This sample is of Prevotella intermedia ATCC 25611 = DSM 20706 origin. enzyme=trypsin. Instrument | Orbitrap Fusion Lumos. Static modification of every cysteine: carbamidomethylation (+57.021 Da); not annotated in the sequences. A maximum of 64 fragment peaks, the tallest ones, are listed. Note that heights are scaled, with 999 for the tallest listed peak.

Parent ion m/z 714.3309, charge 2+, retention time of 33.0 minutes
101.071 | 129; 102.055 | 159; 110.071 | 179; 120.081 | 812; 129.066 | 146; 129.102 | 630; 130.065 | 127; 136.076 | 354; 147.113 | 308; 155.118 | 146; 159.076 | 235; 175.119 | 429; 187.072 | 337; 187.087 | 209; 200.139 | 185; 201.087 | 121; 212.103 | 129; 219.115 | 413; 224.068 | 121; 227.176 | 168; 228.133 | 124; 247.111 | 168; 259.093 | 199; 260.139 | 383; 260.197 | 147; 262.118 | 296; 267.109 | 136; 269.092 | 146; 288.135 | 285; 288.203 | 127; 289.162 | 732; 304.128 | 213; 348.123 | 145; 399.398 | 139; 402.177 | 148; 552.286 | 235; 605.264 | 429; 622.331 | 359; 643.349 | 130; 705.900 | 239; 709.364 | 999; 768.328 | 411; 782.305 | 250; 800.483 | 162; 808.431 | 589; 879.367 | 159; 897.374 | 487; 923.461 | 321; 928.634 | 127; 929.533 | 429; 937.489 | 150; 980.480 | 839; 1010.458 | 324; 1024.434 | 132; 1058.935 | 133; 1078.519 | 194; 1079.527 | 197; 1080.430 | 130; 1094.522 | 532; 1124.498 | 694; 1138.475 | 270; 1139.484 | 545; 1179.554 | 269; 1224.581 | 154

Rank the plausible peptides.
GEFNGDVSNGYLR, firm, 99%

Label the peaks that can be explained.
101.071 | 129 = ?; 102.055 | 159 = imm(E); 110.071 | 179 = ?; 120.081 | 812 = imm(F); 129.066 | 146 = ?; 129.102 | 630 = ?; 130.065 | 127 = ?; 136.076 | 354 = imm(Y); 147.113 | 308 = ?; 155.118 | 146 = ?; 159.076 | 235 = a2+; 175.119 | 429 = y1+; 187.072 | 337 = b2+; 187.087 | 209 = ?; 200.139 | 185 = ?; 201.087 | 121 = ?; 212.103 | 129 = ?; 219.115 | 413 = ?; 224.068 | 121 = ?; 227.176 | 168 = ?; 228.133 | 124 = ?; 247.111 | 168 = ?; 259.093 | 199 = ?; 260.139 | 383 = ?; 260.197 | 147 = ?; 262.118 | 296 = ?; 267.109 | 136 = ?; 269.092 | 146 = ?; 288.135 | 285 = ?; 288.203 | 127 = y2+; 289.162 | 732 = ?; 304.128 | 213 = ?; 348.123 | 145 = ?; 399.398 | 139 = ?; 402.177 | 148 = ?; 552.286 | 235 = ?; 605.264 | 429 = ?; 622.331 | 359 = y5+; 643.349 | 130 = ?; 705.900 | 239 = ?; 709.364 | 999 = y6+; 768.328 | 411 = ?; 782.305 | 250 = ?; 800.483 | 162 = ?; 808.431 | 589 = y7+; 879.367 | 159 = ?; 897.374 | 487 = ?; 923.461 | 321 = y8+; 928.634 | 127 = ?; 929.533 | 429 = ?; 937.489 | 150 = ?; 980.480 | 839 = y9+; 1010.458 | 324 = ?; 1024.434 | 132 = ?; 1058.935 | 133 = ?; 1078.519 | 194 = ?; 1079.527 | 197 = ?; 1080.430 | 130 = ?; 1094.522 | 532 = y10+; 1124.498 | 694 = ?; 1138.475 | 270 = ?; 1139.484 | 545 = ?; 1179.554 | 269 = ?; 1224.581 | 154 = ?

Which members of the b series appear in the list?
b2.